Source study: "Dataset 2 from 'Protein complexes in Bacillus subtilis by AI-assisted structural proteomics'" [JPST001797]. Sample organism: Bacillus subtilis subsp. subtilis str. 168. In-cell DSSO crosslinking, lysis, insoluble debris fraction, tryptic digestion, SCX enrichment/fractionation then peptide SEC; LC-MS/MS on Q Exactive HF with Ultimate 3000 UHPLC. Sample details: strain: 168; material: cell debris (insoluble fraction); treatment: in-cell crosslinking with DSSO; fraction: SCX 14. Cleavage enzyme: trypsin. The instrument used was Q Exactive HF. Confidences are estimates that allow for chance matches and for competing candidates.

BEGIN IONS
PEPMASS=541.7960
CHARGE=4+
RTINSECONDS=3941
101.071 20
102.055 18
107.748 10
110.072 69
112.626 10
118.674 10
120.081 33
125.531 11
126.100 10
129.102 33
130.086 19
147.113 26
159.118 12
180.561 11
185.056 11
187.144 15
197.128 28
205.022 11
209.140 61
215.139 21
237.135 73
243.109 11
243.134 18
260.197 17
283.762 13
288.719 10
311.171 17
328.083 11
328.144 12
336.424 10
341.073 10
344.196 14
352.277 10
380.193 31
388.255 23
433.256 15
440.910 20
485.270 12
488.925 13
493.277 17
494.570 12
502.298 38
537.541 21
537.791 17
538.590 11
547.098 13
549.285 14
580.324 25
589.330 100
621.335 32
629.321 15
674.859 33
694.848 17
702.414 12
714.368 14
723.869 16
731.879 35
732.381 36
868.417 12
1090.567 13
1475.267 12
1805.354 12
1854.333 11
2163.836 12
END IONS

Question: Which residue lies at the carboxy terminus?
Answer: Lysine, K.

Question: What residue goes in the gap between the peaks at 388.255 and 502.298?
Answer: The residue mass of asparagine (N) is 114.043, which matches the gap of 114.043.

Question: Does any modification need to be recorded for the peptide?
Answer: None.

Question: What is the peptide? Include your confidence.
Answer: LEHIQLDKELENLSNQLK - almost certain, 99%

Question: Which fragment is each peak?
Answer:
y1	147.113
y2	260.197
y3	388.255
y4	502.298
y5	589.330
y6	702.414
b2	243.134
b3	380.193
b4	493.277
b5	621.335
b5(2+)	311.171
b11(2+)	674.859
b12(2+)	731.879
y1-18	129.102
y1-17	130.086
y4-17	485.270
a2	215.139
precursor-17(4+)	537.541
int NQ	243.109
Q immonium	101.071
E immonium	102.055
H immonium	110.072
precursor-17(4+) 13C	537.791
b12(2+) 13C	732.381

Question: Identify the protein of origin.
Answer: Septation ring formation regulator EzrA (ezrA, O34894), residues 247 to 264.

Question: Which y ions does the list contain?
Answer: y1, y2, y3, y4, y5 and y6.

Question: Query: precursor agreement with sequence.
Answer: Theory gives m/z 541.7957; the error is then +0.6 ppm.